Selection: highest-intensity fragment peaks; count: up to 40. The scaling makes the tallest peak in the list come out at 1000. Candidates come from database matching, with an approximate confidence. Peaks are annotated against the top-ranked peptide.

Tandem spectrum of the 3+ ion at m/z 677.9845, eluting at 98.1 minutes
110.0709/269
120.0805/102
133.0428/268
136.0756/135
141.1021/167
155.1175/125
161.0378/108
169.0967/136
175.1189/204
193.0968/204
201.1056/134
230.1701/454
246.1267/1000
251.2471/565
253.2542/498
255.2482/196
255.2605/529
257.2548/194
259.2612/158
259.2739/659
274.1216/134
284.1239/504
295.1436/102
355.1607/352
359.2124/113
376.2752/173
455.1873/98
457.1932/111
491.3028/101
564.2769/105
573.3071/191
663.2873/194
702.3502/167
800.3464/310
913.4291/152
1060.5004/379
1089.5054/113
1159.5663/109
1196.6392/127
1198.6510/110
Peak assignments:
mz,ion
175.1189,y1
663.2873,y6
800.3464,y7
913.4291,y8
1060.5004,y9
1159.5663,y10
274.1216,b2
133.0428,a1
246.1267,a2
284.1239,PAD internal
355.1607,APAD internal
110.0709,immonium H
120.0805,immonium F
Proposed peptides:
1) C(+57.02)LSSAPADAVFIHC(+57.02)GVGDR (confidence 0.90)
Calculated mass: 2030.9302 Da | Precursor mass error: +0.7 ppm | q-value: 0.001 | From protein: Thioredoxin domain-containing protein 17 (MGAL_10B091914, A0A8B6C797) | Protein positions: 54-72 | Protein's organism: Mytilus galloprovincialis | Precursor neutral mass: 2030.932 Da | Order not fixed by the main ion series: C1-L2, S3-A9, C14-D18

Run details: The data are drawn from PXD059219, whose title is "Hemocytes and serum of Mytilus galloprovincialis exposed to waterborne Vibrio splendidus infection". The sample originates from Mytilus galloprovincialis. Conditions of this sample: run type: fraction series; material: hemocytes; tmt mix: 5 control and 5 Vibrio splendidus infected pools; fraction: high pH fraction 3. The peptides come from proteins digested with trypsin. Measured on LTQ Orbitrap Elite.